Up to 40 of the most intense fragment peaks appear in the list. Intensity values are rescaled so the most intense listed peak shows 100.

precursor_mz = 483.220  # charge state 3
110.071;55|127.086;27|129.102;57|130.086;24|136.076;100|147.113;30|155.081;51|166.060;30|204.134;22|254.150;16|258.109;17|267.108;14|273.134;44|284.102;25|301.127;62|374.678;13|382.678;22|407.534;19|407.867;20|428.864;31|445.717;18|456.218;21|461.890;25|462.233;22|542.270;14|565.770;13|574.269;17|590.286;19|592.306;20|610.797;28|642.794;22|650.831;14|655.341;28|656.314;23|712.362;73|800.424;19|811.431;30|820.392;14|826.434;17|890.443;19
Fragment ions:
| m/z | ion |
|---|---|
| 147.113 | y(1) +K |
| 656.314 | y(5) |
| 445.717 | y(7)^2 +PH |
| 574.269 | y(9)^2 +EQ |
| 642.794 | y(10)^2 +H |
| 428.864 | y(10)^3 |
| 301.127 | b(2) +YH |
| 129.102 | y(1)-H2O |
| 130.086 | y(1)-NH3 |
| 542.270 | y(9)-CH4SO^2 |
| 610.797 | y(10)-CH4SO^2 |
| 273.134 | a(2) |
| 461.890 | prec-CH4SO^3 |
| 110.071 | immonium H |
| 136.076 | immonium Y |
Putative peptide: YHEQPHFM[Oxidation]NTK [99%]
Modified residues: oxidation on M8
Calculated mass: 1446.6350 Da
Backbone bonds with an ion: 5 of 10
Protein's organism: Homo sapiens
Order not fixed by the main ion series: E3-Q4, P5-H6, F7-T10

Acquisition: The sample originates from Homo sapiens. The sample was digested using trypsin. Fragmentation type: HCD.